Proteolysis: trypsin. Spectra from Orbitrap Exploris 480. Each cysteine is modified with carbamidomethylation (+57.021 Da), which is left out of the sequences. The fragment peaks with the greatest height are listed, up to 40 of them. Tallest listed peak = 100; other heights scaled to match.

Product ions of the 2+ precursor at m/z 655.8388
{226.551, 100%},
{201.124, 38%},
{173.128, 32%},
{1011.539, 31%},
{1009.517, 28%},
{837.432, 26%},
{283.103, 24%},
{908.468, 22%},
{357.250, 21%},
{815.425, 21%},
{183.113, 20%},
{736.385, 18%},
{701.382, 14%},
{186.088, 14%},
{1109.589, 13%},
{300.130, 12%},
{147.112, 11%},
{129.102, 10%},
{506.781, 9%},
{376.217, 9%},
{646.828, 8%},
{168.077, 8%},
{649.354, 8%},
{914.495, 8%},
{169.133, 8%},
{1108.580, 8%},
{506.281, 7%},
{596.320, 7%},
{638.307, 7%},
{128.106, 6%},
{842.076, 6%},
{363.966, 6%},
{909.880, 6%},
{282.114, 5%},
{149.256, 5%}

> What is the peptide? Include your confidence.
QGNPVNGASEPLK
Assignment confidence: 99%

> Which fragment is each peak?
- y(1)-18, 129.10
- y(1), 147.11
- b(2)-18, 168.08
- b(2), 186.09
- b(3)-17, 283.10
- b(3), 300.13
- y(3), 357.25
- y(10)^2+, 506.28
- y(10)^2+ M+1, 506.78
- precursor-18^2+, 646.83
- y(7), 701.38
- y(8), 815.43
- y(9), 914.50
- y(10), 1011.54
- y(11)-17, 1108.58

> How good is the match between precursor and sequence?
Theory gives m/z 655.8386; the error is then +0.3 ppm.

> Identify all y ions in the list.
y1, y3, y7, y8, y9 and y10.

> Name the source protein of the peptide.
Alpha/beta hydrolase fold-3 domain-containing protein (FOMPIDRAFT_1028181, S8EHZ1, Fomitopsis schrenkii), residues 49 to 61.